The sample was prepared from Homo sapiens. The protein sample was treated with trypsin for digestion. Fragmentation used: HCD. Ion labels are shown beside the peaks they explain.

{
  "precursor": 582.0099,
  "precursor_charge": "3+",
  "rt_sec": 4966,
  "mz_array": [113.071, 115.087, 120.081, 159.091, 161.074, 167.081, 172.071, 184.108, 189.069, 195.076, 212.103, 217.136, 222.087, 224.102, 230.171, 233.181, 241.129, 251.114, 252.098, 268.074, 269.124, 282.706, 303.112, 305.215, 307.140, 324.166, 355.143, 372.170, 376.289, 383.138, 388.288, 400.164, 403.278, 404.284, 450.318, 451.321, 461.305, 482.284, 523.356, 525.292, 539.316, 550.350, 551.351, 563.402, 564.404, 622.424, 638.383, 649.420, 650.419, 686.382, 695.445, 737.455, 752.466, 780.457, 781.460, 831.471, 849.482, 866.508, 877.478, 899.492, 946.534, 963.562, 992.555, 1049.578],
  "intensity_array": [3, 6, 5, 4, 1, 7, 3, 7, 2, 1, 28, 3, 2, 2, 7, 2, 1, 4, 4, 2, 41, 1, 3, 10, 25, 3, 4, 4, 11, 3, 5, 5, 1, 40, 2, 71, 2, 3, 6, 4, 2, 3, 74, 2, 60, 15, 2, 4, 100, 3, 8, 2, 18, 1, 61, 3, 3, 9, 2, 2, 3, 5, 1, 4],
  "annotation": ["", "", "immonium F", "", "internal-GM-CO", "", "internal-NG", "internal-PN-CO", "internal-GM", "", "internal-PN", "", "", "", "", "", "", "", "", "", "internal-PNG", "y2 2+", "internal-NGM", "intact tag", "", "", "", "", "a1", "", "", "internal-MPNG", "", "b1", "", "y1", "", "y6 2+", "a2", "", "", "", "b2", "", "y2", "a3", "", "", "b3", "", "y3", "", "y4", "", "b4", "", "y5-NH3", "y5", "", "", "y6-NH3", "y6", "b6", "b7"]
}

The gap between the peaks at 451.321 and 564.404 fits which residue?
The difference is 113.083, which corresponds to leucine or isoleucine (L/I), residue mass 113.084.

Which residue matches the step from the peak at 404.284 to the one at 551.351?
The gap comes to 147.067. The residue that fits is phenylalanine (F), residue mass 147.068.

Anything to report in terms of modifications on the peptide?
Yes. Modification(s): a TMTpro tag on the N-terminus and a TMTpro tag on K10.

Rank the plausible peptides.
[+304.2071]-VFVMPNGMLK[+304.2071] (confidence 0.99)